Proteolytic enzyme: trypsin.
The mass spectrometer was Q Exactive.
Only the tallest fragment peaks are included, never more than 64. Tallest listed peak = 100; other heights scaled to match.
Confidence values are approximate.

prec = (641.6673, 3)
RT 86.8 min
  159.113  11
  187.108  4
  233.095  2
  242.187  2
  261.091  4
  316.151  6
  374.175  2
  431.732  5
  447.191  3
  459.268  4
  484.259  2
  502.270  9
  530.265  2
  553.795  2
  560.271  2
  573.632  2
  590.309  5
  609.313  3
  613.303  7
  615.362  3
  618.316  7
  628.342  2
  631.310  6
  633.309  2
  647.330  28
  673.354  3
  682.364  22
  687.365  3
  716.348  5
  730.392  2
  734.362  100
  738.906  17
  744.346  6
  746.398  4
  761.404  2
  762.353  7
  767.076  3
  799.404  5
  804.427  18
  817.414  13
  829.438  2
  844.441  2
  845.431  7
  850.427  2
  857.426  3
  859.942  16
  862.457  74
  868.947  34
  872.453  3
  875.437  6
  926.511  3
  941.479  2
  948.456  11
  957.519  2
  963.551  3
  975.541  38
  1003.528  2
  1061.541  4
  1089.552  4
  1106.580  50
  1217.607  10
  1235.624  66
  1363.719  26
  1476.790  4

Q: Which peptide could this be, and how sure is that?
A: SVEMLKEMIKSGMNVAR (prob. 99%)

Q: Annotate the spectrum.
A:
a2 159.113
b2 187.108
int(EM-CO) 233.095
int(LK) 242.187
int(EM) 261.091
b3 316.151
int(EML) 374.175
y8++ 431.732
b4 447.191
y4 459.268
int(EMLK) 502.270
y10++ 553.795
b5 560.271
y5 590.309
y11-H2O++ 609.313
y11++ 618.316
y6 647.330
y12-H2O++ 673.354
y12++ 682.364
y7-H2O 716.348
y13-NH3++ 730.392
y7 734.362
y13++ 738.906
b7-H2O 799.404
y14++ 804.427
b7 817.414
y8-H2O 844.441
y8-NH3 845.431
y15-H2O++ 859.942
y8 862.457
y15++ 868.947
b8 948.456
y9 975.541
b9 1061.541
y10-NH3 1089.552
y10 1106.580
y11-H2O 1217.607
y11 1235.624
y12 1363.719

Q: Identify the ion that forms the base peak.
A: m/z 734.362, ion y7, the last 7 residues (SGMNVAR), charge 1+.

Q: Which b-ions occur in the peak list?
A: b2, b3, b4, b5, b7, b8 and b9.

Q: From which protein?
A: Pyruvate kinase PKM (Pkm, P52480), residues 57 to 73.

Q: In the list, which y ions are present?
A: y4, y5, y6, y7, y8, y9, y10, y11, y12, y13, y14 and y15.